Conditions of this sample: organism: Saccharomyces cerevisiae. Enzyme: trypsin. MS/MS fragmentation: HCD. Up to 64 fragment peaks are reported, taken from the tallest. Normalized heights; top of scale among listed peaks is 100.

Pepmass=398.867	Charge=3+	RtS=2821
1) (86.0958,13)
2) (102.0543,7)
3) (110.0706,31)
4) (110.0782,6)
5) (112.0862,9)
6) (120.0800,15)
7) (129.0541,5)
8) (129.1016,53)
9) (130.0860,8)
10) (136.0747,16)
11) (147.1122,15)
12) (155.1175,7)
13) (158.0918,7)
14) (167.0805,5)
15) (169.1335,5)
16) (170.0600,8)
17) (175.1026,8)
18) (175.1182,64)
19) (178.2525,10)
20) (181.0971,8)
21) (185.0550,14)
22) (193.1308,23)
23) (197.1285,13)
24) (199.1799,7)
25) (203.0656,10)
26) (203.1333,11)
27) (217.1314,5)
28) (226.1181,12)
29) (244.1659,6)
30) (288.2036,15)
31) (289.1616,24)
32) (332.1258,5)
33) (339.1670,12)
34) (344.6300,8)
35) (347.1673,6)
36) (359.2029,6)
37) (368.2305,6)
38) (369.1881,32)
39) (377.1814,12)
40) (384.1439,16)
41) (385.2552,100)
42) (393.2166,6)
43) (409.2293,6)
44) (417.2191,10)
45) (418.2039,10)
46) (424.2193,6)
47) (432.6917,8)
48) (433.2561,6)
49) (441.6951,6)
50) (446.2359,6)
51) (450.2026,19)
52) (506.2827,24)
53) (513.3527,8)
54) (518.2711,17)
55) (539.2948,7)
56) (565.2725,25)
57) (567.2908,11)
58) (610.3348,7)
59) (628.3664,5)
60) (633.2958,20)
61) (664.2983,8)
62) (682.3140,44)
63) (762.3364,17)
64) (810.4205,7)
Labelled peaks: 175.1182: y1+; 289.1616: y2+; 417.2191: y3+; 518.2711: y4+; 633.2958: y5+; 762.3364: y6+; 450.2026: y7++; 197.1285: b2+; 433.2561: b4+; 217.1314: b4++; 339.1670: b6++; 158.0918: y1-NH3+; 169.1335: a2+; 86.0958: imm. L/I; 102.0543: imm. E; 110.0706: imm. H; 112.0862: imm. R-NH3
Best match: (+26)-LGVHEDTQNR
Probability correct: 90%
Monoisotopic mass: 1193.5789 Da; Explained intensity: 30%; Cleavages seen: 8 of 9; Observed mass: 1193.579 Da; Residues whose order the peaks leave open: L1-G2